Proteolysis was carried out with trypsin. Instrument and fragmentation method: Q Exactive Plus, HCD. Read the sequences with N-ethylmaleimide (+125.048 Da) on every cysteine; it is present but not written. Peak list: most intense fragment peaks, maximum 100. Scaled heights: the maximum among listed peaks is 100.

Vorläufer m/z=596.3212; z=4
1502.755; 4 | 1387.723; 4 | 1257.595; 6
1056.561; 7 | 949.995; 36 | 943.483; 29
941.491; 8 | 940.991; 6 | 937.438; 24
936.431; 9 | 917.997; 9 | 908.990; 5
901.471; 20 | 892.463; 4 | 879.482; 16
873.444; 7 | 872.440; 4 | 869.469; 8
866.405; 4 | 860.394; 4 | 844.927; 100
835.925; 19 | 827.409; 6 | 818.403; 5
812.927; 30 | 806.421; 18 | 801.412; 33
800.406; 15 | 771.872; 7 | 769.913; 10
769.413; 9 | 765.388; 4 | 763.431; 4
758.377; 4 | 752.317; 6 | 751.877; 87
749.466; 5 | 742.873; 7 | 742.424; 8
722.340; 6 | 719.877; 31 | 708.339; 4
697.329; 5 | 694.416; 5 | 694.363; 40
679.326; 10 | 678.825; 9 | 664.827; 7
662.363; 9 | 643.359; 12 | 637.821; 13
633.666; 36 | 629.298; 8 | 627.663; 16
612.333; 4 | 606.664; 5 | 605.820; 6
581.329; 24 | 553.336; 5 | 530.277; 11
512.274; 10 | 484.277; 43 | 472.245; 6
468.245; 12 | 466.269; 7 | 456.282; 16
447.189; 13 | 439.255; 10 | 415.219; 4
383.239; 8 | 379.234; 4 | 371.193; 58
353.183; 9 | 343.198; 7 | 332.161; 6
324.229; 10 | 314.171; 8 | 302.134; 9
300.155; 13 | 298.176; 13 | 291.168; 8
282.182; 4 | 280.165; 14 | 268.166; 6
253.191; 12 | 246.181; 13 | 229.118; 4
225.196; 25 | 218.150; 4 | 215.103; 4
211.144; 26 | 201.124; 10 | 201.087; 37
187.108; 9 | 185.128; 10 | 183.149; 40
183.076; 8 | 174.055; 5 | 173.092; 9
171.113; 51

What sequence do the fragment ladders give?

At charge 4+, a precursor m/z of 596.3212 gives a neutral mass of 2381.256 Da.

y series read C-terminus first; origin at water plus a proton (19.018):
y2 246.181: +227.163 = a gap consistent with K + V
y3 383.239: +137.058 = H
y4 530.277: +147.038 = M(+15.99)
y5 643.359: +113.082 = L/I
y6 806.421: +163.062 = Y
y7 943.483: +137.062 = H
y8 1056.561: +113.078 = L/I
y? 1387.723: +331.162 = a stretch of undetermined residues
y? 1502.755: +115.032 = D
Between the last y ion and the whole peptide (MH+): 879.51 = a stretch of undetermined residues

b ions read from the N-terminal end; the starting point is a proton (1.007):
b2 171.113: +170.106 = a gap consistent with A + V, or G + L/I
b3 300.155: +129.042 = E
b4 371.193: +71.038 = A
b5 484.277: +113.084 = L/I
b6 581.329: +97.052 = P
b7 694.416: +113.087 = L/I

Given the precursor mass, the b ion at 694.416 and the y ion at 1502.755 break bonds that are 186.10 apart: a gap consistent with W, or S + V

Reading, N- to C-terminus: [170.106]EALPL[186.10]D[331.162]LHYLM[+15.9949]H[227.163] (unresolved stretches are given as masses). L stands for leucine or isoleucine, which have the same mass.

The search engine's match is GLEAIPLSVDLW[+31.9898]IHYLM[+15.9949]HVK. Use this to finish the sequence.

Gap 170.106 -> GL (170.106)
Gap 186.10 -> SV (186.100)
Gap 331.162 -> LW[+31.9898] (331.153)
Gap 227.163 -> VK (227.163)
The whole peptide comes to 2381.245 Da, against 2381.256 measured.

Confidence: good, 90%
Interpreted peaks:
246.181 → y2
383.239 → y3
530.277 → y4
643.359 → y5
806.421 → y6
943.483 → y7
472.245 → y7^2
1056.561 → y8
637.821 → y9^2
1387.723 → y10
694.363 → y10^2
1502.755 → y11
751.877 → y11^2
801.412 → y12^2
844.927 → y13^2
901.471 → y14^2
949.995 → y15^2
633.666 → y15^3
171.113 → b2
300.155 → b3
371.193 → b4
484.277 → b5
581.329 → b6
694.416 → b7
742.424 → y6-64
879.482 → y7-64
605.820 → y9-64^2
662.363 → y10-64^2
719.877 → y11-64^2
742.873 → y11-18^2
769.413 → y12-64^2
812.927 → y13-64^2
835.925 → y13-18^2
869.469 → y14-64^2
892.463 → y14-18^2
940.991 → y15-18^2
941.491 → y15-17^2
353.183 → b4-18
466.269 → b5-18
763.431 → b8-18
917.997 → b16-18^2
343.198 → a4
456.282 → a5
553.336 → a6
173.092 → internal EA-28
183.076 → internal EA-18
183.149 → internal IP-28
185.128 → internal AI
187.108 → internal SV
201.087 → internal EA
201.124 → internal LS
211.144 → internal IP
215.103 → internal VD
229.118 → internal DL
280.165 → internal PLS-18
282.182 → internal AIP
298.176 → internal PLS
302.134 → internal SVD
314.171 → internal LEA
324.229 → internal IPL
332.161 → internal LW[+31.9898]
415.219 → internal LSVD
447.189 → internal DLW[+31.9898]
512.274 → internal PLSVD
769.913 → y12-64^2 iso1